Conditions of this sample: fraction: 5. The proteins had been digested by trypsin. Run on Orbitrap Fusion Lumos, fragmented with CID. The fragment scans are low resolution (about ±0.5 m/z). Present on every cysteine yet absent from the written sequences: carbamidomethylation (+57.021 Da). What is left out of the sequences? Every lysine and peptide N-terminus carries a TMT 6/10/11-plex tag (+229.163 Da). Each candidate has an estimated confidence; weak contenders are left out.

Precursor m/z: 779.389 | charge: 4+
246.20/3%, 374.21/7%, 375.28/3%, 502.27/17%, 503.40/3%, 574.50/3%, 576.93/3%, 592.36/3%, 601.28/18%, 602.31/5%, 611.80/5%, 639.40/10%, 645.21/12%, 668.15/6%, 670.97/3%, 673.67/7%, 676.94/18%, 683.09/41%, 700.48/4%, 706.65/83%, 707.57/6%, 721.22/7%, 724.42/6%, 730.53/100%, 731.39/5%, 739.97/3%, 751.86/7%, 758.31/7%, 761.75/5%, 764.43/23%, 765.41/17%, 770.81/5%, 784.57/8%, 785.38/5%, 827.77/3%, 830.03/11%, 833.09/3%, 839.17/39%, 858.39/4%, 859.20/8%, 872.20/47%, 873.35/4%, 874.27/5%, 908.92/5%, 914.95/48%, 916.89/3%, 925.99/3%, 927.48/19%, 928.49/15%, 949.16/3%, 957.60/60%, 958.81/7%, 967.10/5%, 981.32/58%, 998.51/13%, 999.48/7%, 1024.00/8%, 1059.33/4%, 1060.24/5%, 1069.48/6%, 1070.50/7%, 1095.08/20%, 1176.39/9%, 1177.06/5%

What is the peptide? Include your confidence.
{"DHEKDQMTCLDTLAAYYVQQAR": "99%"}

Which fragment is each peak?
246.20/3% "y2", 374.21/7% "y3", 375.28/3% "?", 502.27/17% "y4", 503.40/3% "y4 M+1", 574.50/3% "?", 576.93/3% "?", 592.36/3% "?", 601.28/18% "y5", 602.31/5% "y5 M+1", 611.80/5% "?", 639.40/10% "?", 645.21/12% "b12^3+", 668.15/6% "?", 670.97/3% "?", 673.67/7% "?", 676.94/18% "?", 683.09/41% "b13^3+", 700.48/4% "?", 706.65/83% "b14^3+", 707.57/6% "?", 721.22/7% "?", 724.42/6% "?", 730.53/100% "?", 731.39/5% "?", 739.97/3% "?", 751.86/7% "?", 758.31/7% "?", 761.75/5% "?", 764.43/23% "y6", 765.41/17% "?", 770.81/5% "?", 784.57/8% "b16^3+", 785.38/5% "?", 827.77/3% "?", 830.03/11% "?", 833.09/3% "?", 839.17/39% "b17^3+", 858.39/4% "?", 859.20/8% "?", 872.20/47% "b18^3+", 873.35/4% "?", 874.27/5% "?", 908.92/5% "?", 914.95/48% "b19^3+", 916.89/3% "?", 925.99/3% "?", 927.48/19% "y7", 928.49/15% "?", 949.16/3% "?", 957.60/60% "?", 958.81/7% "?", 967.10/5% "b12^2+", 981.32/58% "?", 998.51/13% "y8", 999.48/7% "y8 M+1", 1024.00/8% "b13^2+", 1059.33/4% "?", 1060.24/5% "?", 1069.48/6% "y9", 1070.50/7% "?", 1095.08/20% "?", 1176.39/9% "b16^2+", 1177.06/5% "?"

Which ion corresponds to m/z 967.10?
Peak at m/z 967.10, assigned b12^2+: the first 12 residues (DHEKDQMTCLDT), charge 2+.

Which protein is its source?
RNA polymerase-associated protein CTR9 homolog (CTR9, Q6PD62), residues 77 to 98.

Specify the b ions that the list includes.
b12, b13, b14, b16, b17, b18 and b19.